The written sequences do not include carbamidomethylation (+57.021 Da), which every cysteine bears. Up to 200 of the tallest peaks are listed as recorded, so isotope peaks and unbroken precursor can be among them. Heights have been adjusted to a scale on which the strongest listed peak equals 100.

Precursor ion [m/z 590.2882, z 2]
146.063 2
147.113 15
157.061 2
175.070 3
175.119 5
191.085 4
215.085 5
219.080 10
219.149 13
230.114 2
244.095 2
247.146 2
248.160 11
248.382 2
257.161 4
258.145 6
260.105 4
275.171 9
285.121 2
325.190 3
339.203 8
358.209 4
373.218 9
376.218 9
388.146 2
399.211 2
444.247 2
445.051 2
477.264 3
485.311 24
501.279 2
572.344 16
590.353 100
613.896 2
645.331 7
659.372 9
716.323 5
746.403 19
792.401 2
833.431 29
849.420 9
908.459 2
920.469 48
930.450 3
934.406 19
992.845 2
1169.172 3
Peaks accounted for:
| m/z | ion |
|---|---|
| 147.11 | y1 |
| 275.17 | y2 |
| 485.31 | y4 |
| 572.34 | y5 |
| 659.37 | y6 |
| 746.40 | y7 |
| 833.43 | y8 |
| 920.47 | y9 |
| 260.11 | b3 |
| 257.16 | y2-H2O |
| 258.15 | y2-NH3 |
| 157.06 | internal SS-H2O |
| 175.07 | internal SS |
| 191.09 | internal MS-CO |
| 219.08 | internal MS |
| 339.20 | internal PLQ |
Sequence: GAMSSSSSPLQK (confidence 0.99)
Molecular formula: C47H82N14O19S; Theoretical neutral mass: 1178.5601 Da; Error: +1.4 ppm; Matched intensity: 47%; Cleavages seen: 8 of 11; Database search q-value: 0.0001; Protein: DNA-directed RNA polymerase subunit (rpoa-1, G5ED21); Protein positions: 1655-1666; Taxon: Caenorhabditis elegans; Precursor neutral mass: 1178.562 Da; Stretches of unproven order: G1-M3, P9-L10

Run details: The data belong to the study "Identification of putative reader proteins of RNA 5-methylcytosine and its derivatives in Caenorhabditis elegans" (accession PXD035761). The sample was taken from Caenorhabditis elegans. Recorded for this sample: material: whole worm lysate, RNA bait pulldown; time: gravid adult; medium: NGM plates with E. coli HB101. Protein digestion was performed with trypsin. The mass spectrometer was Q Exactive. Fragment peaks have been charge-reduced to 1+ wherever their charge could be determined.